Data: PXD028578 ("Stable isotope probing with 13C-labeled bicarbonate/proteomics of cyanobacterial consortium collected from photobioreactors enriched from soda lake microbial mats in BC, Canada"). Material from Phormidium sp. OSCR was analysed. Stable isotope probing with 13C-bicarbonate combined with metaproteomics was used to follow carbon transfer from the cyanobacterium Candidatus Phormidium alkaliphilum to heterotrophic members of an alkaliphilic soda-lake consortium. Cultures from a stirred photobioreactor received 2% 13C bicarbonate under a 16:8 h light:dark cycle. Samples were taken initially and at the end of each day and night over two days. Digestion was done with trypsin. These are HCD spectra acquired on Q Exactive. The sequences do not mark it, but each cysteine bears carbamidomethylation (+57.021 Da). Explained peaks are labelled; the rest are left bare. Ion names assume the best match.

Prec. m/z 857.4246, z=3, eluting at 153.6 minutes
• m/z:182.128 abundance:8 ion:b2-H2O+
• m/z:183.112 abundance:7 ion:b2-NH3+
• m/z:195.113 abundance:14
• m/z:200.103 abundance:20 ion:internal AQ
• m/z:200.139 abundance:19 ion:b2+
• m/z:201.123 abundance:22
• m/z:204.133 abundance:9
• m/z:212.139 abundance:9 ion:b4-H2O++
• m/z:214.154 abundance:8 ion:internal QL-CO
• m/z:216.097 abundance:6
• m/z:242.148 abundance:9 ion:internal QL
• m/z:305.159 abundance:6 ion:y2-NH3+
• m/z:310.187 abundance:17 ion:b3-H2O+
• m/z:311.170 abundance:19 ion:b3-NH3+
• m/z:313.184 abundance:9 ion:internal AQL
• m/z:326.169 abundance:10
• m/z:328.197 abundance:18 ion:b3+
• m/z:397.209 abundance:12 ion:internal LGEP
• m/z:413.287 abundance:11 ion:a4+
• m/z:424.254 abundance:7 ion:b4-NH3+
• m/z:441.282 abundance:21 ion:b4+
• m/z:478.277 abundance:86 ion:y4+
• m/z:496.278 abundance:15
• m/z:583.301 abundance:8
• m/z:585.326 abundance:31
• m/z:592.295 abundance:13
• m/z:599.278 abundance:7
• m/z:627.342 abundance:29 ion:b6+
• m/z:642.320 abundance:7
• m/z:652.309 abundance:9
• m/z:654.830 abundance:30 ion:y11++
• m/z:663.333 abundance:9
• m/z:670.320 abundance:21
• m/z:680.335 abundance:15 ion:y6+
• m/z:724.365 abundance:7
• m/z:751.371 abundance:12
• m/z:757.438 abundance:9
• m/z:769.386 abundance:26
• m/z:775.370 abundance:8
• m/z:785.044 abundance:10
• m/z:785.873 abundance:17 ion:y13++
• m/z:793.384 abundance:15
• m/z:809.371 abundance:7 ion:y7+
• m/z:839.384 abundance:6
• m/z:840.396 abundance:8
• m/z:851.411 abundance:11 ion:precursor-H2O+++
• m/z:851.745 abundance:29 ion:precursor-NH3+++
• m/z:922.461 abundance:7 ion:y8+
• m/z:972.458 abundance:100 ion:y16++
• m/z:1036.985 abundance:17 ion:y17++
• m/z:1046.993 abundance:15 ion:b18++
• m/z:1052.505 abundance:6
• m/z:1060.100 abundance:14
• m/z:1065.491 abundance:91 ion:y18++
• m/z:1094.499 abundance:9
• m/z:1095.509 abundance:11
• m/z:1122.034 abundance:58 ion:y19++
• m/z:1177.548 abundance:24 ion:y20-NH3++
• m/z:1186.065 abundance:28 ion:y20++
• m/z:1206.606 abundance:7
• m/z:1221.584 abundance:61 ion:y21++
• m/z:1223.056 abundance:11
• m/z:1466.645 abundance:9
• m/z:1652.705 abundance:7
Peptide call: KAQLGEPFEFDRETLESDGVFR, 0.99
PTMs: none | Precursor error: +2.8 ppm | Matched intensity: 70% | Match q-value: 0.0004 | Observed mass: 2569.252 Da | Order not shown by the fragments: P7-E9, F10-D11, R12-T14, S17-D18, G19-R22